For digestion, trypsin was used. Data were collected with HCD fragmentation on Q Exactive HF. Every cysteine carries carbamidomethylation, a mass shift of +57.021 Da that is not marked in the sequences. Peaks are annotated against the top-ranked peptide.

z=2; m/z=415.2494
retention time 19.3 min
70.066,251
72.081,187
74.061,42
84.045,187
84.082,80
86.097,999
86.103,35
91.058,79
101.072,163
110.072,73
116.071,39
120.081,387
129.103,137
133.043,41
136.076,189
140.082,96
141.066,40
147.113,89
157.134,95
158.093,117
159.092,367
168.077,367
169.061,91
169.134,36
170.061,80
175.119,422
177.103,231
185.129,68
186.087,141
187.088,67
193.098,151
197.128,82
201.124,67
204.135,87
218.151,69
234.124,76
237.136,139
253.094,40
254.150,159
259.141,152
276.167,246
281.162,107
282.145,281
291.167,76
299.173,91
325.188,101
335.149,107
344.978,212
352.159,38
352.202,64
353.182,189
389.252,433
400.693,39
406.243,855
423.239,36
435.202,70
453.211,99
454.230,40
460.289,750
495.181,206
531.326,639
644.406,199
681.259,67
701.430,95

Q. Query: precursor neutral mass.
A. The neutral mass is 828.484 Da, from (m/z − 1.00728) × 2.

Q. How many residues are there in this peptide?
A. The peptide is 8 residues long.

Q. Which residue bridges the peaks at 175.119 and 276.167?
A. The peaks are 101.048 apart, matching threonine (T) with residue mass 101.048.

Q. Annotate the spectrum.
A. imm(T) at 74.061, imm(Q-NH3) at 84.045, imm(L/I) at 86.097, a1 at 101.072, int(LA-CO) at 157.134, a2 at 158.093, b2-H2O at 168.077, b2-NH3 at 169.061, y1 at 175.119, int(LA) at 185.129, b2 at 186.087, y2-NH3 at 259.141, y2 at 276.167, b3-H2O at 281.162, b3-NH3 at 282.145, b3 at 299.173, b4-H2O at 352.202, b4-NH3 at 353.182, y3 at 389.252, p-H2O²⁺ at 406.243, b5-H2O at 423.239, y4 at 460.289, y5 at 531.326, y6 at 644.406, y7 at 701.430

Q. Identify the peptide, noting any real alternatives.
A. QGLAAITR 99%

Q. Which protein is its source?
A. 3-deoxy-7-phosphoheptulonate synthase (BJF96_g9686, A0AA45AHT3), residues 306 to 313; it is shared, with other genes numbering 1.

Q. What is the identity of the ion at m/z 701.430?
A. The ion at m/z 701.430 is y7, corresponding to the last 7 residues (GLAAITR), charge 1+.